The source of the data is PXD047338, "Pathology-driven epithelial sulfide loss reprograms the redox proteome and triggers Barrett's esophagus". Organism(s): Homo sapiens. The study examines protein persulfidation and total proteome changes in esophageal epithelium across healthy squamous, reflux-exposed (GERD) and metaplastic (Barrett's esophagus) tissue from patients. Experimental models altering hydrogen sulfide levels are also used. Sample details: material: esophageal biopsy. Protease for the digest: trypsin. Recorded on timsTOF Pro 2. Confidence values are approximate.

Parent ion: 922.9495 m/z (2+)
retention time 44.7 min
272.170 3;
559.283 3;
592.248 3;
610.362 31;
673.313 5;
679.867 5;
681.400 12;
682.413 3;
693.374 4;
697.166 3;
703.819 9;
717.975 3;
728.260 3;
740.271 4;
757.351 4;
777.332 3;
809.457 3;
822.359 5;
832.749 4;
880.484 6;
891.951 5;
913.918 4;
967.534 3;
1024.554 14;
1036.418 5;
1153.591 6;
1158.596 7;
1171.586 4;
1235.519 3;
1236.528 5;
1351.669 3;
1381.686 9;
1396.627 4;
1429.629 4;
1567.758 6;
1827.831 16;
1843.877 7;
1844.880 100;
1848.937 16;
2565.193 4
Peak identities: 272.170 y(2), 610.362 y(5), 681.400 y(6), 809.457 y(7), 880.484 y(8), 967.534 y(9), 1024.554 y(10), 1036.418 b(10), 1153.591 y(11), 1235.519 b(12), 1351.669 y(13)-NH3, 1396.627 b(14)-CH4SO, 1844.880 prec
Best match: LM[+15.9949]SENTEGSAQAPQLPR
ID confidence: very strong, 99%
Monoisotopic mass: 1843.8734 Da
Intensity explained: 57%
Cleavages seen: 8 of 16
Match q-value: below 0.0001
Neutral mass: 1843.884 Da
Order not shown by the fragments: L1-T6, P13-L15, P16-R17